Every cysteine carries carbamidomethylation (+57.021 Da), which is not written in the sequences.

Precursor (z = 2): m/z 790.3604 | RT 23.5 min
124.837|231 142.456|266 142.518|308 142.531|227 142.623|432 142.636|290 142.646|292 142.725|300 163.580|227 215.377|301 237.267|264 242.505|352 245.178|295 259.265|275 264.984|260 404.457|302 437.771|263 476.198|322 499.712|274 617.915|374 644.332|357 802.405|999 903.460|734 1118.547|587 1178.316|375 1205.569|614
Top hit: TGSESSQTGTSTTSSR(+6.02) [good]
Modifications: a heavy SILAC label on R16 | Precursor mass error: -0.1 ppm | Bonds covered: 5 of 15 | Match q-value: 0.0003 | Organism: Homo sapiens
Assignments: 644.33 [y6] | 802.41 [y8] | 903.46 [y9] | 1118.55 [y11] | 1205.57 [y12]

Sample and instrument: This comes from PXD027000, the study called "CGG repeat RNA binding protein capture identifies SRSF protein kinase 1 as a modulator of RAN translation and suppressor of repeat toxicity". The analysed material came from Homo sapiens. Recorded for this sample: strain: HEK293T; material: cells; extract: FLAG pull-down of PP7-tagged RNA. Enzymatic digestion was performed using trypsin. Run on Orbitrap Fusion, fragmented with HCD.